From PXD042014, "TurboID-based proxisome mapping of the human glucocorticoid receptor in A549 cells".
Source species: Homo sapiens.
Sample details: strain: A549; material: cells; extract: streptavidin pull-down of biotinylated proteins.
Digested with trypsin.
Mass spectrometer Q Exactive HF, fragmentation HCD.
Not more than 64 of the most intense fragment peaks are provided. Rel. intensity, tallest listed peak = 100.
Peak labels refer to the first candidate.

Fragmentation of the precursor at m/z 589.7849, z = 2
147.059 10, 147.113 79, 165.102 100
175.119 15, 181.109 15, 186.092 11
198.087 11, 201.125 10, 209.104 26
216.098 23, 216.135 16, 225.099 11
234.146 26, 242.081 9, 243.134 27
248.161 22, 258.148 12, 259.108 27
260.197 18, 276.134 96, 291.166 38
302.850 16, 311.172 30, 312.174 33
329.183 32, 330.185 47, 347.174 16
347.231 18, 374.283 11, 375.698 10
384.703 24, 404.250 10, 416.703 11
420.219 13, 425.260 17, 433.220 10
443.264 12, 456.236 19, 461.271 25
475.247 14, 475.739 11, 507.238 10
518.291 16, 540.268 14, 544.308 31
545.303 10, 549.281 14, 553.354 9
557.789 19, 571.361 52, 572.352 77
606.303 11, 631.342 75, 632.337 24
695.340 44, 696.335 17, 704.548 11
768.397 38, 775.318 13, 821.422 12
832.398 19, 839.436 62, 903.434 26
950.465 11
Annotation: y1 (147.11) | y2 (234.15) | y3 (291.17) | y4 (404.25) | y5 (461.27) | y7 (695.34) | y8 (832.40) | y8++ (416.70) | y9 (903.43) | b2 (276.13) | b3 (347.17) | b7 (775.32) | y2-H2O (216.14) | y5-H2O (443.26) | y6-CH4SO (544.31) | y7-CH4SO (631.34) | y8-CH4SO (768.40) | y8-CH4SO++ (384.70) | y9-CH4SO (839.44) | b2-NH3 (259.11) | prec-CH4SO++ (557.79)
Candidate sequences:
#1 FQAHSM[Oxidation]GLGSK, 99%
Modified residues: oxidation on M6 | Formula: C50H79N15O16S | Monoisotopic mass: 1177.5550 Da | Explained intensity: 44% | Cleavages seen: 8 of 10 | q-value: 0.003 | Protein: Pyruvate carboxylase, mitochondrial (PC, P11498) | Residues: 876-886 | Observed mass: 1177.555 Da